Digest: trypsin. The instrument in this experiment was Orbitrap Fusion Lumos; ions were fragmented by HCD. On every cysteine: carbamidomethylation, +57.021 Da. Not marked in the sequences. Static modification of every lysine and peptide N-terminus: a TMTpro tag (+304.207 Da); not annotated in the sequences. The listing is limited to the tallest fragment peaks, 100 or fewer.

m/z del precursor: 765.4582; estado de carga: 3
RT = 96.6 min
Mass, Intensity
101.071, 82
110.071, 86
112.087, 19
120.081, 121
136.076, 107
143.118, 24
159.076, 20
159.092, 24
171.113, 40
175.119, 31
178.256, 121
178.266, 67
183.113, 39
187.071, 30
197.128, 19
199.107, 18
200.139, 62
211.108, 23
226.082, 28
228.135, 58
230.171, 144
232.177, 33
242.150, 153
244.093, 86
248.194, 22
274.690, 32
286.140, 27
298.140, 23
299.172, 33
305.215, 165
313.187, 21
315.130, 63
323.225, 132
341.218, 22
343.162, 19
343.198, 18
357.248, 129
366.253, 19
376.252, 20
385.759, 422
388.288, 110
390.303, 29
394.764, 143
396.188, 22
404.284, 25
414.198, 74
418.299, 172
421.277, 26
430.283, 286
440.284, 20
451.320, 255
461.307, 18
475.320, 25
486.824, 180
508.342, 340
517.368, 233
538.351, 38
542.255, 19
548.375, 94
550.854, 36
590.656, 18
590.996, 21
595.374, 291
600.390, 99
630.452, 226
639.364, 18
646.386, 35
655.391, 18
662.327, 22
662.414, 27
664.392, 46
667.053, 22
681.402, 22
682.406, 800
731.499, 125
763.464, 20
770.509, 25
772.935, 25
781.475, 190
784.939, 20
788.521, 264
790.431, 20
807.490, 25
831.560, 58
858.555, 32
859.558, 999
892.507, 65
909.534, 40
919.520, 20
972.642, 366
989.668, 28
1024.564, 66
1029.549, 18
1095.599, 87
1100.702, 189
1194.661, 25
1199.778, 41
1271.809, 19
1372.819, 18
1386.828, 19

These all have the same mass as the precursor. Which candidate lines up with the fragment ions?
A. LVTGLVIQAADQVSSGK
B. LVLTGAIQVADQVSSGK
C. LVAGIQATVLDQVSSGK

LVLTGAIQVADQVSSGK (B). Matched b and y fragment ions: 12 for A, 18 for B and 9 for C.

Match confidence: very strong, 99%
What each peak is: y1 451.320, y2 508.342, y3 595.374, y4 682.406, y5 781.475, y6 909.534, y7 1024.564, y8 1095.599, y9 1194.661, b1 418.299, b2 517.368, b3 630.452, b4 731.499, b5 788.521, b6 859.558, b7 972.642, b8 1100.702, b9 1199.778, y4-H2O 664.392, y5-H2O 763.464, y6-NH3 892.507, b5-H2O 770.509, a1 390.303, a6 831.560, internal VA-CO 143.118, internal TG 159.076, internal VA 171.113, internal AD 187.071, internal QV-CO 200.139, internal QV 228.135, internal IQ 242.150, internal DQ 244.093, internal VAD 286.140, internal QVA 299.172, internal AIQ 313.187, internal ADQ 315.130, internal IQV 341.218, internal DQV 343.162, internal LTGA 343.198, internal QVAD 414.198, Imm-Q 101.071, cleaved tag 305.215